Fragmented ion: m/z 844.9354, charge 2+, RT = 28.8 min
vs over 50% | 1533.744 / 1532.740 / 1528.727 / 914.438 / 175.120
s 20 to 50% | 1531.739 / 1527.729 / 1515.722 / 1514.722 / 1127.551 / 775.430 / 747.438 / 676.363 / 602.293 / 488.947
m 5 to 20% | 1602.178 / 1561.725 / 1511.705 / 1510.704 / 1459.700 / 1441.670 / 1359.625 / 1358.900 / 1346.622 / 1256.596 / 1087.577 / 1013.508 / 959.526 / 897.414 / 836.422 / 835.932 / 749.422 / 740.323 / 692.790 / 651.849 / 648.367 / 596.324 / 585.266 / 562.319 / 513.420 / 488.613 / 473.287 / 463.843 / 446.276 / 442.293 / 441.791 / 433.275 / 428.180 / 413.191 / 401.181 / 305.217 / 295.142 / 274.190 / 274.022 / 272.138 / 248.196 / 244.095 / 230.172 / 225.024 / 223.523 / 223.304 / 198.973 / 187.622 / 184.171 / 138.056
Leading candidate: [TMTpro]-QENVPSQPSQDR, probability 0.99
Modified residues: a TMTpro tag on the N-terminus; Formula: C63[13C]7H114N20[15N]2O26; Mass error: +6.6 ppm; Bonds covered: 7 of 11; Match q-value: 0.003; Protein's organism: Mus musculus; Stretches of unproven order: P5-S6, P8-D11
Peak identities: 175.120 = y1, 244.095 = internal-EN, 272.138 = y2-H2O, 305.217 = cleaved tag, 401.181 = y3-NH3, 428.180 = internal-PSQD, 433.275 = b1, 562.319 = b2, 585.266 = y5-NH3, 602.293 = y5, 648.367 = a3, 676.363 = b3, 747.438 = a4, 775.430 = b4, 835.932 = precursor-H2O^2+, 836.422 = precursor-NH3^2+, 897.414 = y8-NH3, 914.438 = y8, 959.526 = b6, 1013.508 = y9, 1087.577 = b7, 1127.551 = y10, 1256.596 = y11

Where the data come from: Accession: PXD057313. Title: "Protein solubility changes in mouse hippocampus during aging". Taxon: Mus musculus. Experimental condition: run type: fraction series; material: hippocampus; fraction: 15. Proteolysis: trypsin. Instrument = Orbitrap Exploris 480; fragmentation = HCD.